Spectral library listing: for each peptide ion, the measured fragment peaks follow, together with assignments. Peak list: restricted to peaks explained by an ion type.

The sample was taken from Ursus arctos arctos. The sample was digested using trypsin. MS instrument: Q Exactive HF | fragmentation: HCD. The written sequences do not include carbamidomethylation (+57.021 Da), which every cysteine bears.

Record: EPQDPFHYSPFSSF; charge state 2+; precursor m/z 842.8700
120.081 | 54 imm F
136.076 | 19 imm Y
166.086 | 59 y1+
209.092 | 15 b2-H2O+
235.108 | 13 y2-H2O+
253.119 | 45 y2+
314.150 | 27 int(SPF-H2O)
322.140 | 8 y3-H2O+
332.160 | 19 int(SPF)
337.151 | 34 b3-H2O+
340.148 | 7 y3+
341.147 | 11 int(PQD)
382.187 | 9 int(PFH)
452.177 | 29 b4-H2O+
545.252 | 10 int(PFHY)
549.232 | 12 b5-H2O+
584.274 | 21 y5+
632.282 | 29 int(PFHYS)
833.358 | 35 b7-H2O+
834.375 | 10 y7+
996.421 | 31 b8-H2O+
1014.433 | 11 b8+
1083.459 | 100 b9-H2O+
1101.458 | 10 b9+
1215.541 | 10 y10+
1327.565 | 15 b11-H2O+
P(correct): 0.99